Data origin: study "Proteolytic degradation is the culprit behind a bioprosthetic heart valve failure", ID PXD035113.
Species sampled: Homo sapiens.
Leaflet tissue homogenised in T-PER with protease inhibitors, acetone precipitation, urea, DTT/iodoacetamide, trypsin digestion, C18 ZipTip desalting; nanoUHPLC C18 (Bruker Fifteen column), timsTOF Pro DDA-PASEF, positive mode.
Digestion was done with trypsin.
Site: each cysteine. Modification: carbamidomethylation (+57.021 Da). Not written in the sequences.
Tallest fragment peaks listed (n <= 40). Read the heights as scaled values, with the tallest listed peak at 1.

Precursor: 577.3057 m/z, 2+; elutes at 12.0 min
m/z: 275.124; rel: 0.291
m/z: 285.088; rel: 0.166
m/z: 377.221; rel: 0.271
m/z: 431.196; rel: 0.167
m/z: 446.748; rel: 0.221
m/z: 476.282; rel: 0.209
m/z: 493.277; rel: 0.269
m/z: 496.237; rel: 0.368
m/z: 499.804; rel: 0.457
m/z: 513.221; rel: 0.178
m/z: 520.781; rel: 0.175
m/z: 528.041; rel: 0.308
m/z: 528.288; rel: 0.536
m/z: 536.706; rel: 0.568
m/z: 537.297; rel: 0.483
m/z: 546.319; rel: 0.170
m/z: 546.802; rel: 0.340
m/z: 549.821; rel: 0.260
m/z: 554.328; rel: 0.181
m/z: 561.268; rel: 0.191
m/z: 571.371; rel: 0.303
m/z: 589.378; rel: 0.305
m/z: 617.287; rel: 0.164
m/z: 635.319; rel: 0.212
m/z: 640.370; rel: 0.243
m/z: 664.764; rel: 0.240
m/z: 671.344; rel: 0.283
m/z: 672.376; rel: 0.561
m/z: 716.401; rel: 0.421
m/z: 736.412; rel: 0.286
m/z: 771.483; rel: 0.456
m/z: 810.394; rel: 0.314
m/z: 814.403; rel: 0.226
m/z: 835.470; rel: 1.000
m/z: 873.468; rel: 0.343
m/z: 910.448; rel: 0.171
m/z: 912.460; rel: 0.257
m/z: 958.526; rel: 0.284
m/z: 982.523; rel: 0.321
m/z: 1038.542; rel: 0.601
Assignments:
mz,ion
476.282,y4
589.378,y5
736.412,y6
835.470,y7
982.523,y8
Rank 1: NGFVM[+15.9949]LSNKK
Confidence in the match: secure, 99%
Also possible: nothing close
Molecular formula: C50H84N14O15S
Matched intensity: 17%
Cleavages seen: 5 of 9
Protein: Vitamin K-dependent protein S (PROS1, P07225)
Position in protein: 188-197
Residues the ladder does not order: N1-G2, S7-K10